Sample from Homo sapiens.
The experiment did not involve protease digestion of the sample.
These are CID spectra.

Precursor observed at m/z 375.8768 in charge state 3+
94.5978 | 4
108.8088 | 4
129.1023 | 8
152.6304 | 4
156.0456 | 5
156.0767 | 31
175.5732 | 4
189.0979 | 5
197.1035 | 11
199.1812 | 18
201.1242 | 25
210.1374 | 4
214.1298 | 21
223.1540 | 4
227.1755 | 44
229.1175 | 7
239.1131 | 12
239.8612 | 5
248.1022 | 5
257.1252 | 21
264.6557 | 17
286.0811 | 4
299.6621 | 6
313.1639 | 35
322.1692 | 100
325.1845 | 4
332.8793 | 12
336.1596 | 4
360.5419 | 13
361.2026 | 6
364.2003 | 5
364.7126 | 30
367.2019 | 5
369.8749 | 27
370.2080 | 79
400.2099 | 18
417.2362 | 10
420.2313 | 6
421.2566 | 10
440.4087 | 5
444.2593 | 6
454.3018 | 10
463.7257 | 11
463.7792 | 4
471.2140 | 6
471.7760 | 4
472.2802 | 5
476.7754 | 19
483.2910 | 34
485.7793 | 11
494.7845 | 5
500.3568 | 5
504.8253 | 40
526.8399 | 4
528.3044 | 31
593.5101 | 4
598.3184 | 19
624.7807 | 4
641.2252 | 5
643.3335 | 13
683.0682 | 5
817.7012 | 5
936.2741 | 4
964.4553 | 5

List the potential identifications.
GRWKDILTH (firm)

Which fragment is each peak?
- y1, 156.0767
- b2-NH3, 197.1035
- internal-IL-CO, 199.1812
- internal-DI-CO, 201.1242
- b2, 214.1298
- internal-IL, 227.1755
- internal-DI, 229.1175
- y2-H2O, 239.1131
- y2, 257.1252
- b4^2+, 264.6557
- y5^2+, 299.6621
- b5-H2O^2+, 313.1639
- b5^2+, 322.1692
- prec-H2O^3+, 369.8749
- y3, 370.2080
- b3, 400.2099
- b8-H2O^2+, 476.7754
- y4, 483.2910
- b8^2+, 485.7793
- b4, 528.3044
- y5, 598.3184
- b5, 643.3335

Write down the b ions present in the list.
b2, b3, b4, b5 and b8.

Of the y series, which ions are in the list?
y1, y2, y3, y4 and y5.

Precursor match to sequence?
Theoretical m/z 375.8770; mass error -0.4 ppm.